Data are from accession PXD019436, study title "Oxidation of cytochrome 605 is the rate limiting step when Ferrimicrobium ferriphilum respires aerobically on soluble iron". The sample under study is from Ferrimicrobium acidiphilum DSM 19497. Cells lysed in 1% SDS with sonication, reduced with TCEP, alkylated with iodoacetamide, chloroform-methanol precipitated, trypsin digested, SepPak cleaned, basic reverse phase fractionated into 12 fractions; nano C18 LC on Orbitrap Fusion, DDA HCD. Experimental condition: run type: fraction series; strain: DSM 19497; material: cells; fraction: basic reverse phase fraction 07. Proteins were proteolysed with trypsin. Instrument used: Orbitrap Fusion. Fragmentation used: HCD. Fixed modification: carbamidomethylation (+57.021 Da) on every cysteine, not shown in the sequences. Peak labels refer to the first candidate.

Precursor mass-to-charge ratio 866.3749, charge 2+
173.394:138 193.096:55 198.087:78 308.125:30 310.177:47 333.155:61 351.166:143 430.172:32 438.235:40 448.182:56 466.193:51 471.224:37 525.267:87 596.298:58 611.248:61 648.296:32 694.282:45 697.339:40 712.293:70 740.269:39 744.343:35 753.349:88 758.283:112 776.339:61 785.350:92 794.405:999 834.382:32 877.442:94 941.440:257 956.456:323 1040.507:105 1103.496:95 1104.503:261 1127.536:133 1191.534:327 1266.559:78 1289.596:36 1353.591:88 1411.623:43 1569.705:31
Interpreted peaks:
1103.50,y10
466.19,b8^2
611.25,b5-18
Leading candidate: (ac)-SHQFSSQSAFSSM(ox)SR
Reliability: 25%